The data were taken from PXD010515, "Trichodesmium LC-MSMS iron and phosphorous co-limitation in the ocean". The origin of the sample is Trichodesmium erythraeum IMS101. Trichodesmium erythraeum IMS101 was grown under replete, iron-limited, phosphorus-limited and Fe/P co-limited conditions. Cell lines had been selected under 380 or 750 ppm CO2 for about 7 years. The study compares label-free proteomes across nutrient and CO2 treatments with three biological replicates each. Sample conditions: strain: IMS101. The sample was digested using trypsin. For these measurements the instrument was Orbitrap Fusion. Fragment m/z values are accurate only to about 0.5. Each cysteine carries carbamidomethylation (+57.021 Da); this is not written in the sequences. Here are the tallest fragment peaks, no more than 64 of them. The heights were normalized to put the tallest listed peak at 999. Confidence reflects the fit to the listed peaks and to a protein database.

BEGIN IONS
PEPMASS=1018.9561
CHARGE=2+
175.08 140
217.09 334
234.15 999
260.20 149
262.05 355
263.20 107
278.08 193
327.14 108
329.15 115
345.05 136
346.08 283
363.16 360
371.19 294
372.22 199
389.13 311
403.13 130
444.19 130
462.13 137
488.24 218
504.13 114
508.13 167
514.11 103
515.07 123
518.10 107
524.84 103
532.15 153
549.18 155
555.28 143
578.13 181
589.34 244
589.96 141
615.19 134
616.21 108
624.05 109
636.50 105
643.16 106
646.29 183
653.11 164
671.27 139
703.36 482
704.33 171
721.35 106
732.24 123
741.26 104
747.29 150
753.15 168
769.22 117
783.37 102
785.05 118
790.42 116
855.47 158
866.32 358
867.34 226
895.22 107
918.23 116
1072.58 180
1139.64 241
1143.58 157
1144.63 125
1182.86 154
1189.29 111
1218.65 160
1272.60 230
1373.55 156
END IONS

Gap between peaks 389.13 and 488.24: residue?
Subtraction gives 99.11, which matches the residue mass of valine (V) (99.07).

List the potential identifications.
NFTDADTENYYNTVEIK - very strong, 99%

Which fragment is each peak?
y2+ at 260.20, y3+ at 389.13, y4+ at 488.24, y5+ at 589.34, y6+ at 703.36, y7+ at 866.32, y9+ at 1143.58, y10+ at 1272.60, y11+ at 1373.55, b2+ at 262.05, b3+ at 363.16, b5+ at 549.18, y3-H2O+ at 371.19, b3-H2O+ at 345.05, b3-NH3+ at 346.08, b5-NH3+ at 532.15, b6-H2O+ at 646.29, b7-H2O+ at 747.29, a2+ at 234.15, y6+ iso1 at 704.33, y7+ iso1 at 867.34, y9+ iso1 at 1144.63